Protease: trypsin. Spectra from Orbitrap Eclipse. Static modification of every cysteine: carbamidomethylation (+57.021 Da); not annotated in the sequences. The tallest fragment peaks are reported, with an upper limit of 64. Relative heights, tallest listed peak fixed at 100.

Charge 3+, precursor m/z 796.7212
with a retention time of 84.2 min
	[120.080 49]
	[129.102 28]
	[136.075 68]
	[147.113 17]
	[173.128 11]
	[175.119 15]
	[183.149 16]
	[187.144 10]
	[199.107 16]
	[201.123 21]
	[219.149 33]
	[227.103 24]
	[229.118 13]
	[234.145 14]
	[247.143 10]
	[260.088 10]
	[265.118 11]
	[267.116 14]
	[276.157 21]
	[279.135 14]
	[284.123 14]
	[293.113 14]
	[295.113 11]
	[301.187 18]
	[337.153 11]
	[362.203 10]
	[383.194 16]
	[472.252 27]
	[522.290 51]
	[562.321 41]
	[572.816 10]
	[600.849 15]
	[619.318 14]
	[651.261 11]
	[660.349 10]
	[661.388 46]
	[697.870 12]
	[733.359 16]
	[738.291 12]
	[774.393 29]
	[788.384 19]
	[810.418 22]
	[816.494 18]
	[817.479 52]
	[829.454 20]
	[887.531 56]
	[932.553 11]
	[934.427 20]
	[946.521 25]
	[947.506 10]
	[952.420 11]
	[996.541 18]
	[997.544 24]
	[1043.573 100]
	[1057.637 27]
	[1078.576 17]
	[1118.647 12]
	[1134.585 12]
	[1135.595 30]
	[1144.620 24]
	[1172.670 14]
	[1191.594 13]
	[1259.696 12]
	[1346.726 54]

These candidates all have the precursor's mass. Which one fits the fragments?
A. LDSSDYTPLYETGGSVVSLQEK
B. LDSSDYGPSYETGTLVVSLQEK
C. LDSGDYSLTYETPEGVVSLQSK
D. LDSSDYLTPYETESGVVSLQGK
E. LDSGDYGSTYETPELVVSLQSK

C, which is LDSGDYSLTYETPEGVVSLQSK. Matching b and y ions: 4 for A, 4 for B, 15 for C, 2 for D and 8 for E.

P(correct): 0.99
Peak identities:
147.113: y1
234.145: y2
362.203: y3
562.321: y5
661.388: y6
817.479: y8
946.521: y9
1043.573: y10
522.290: y10(2+)
1144.620: y11
572.816: y11(2+)
229.118: b2
651.261: b6
738.291: b7
952.420: b9
129.102: y1-H2O
201.123: a2
260.088: internal DSG
284.123: internal PEG
383.194: internal PEGV
136.075: imm Y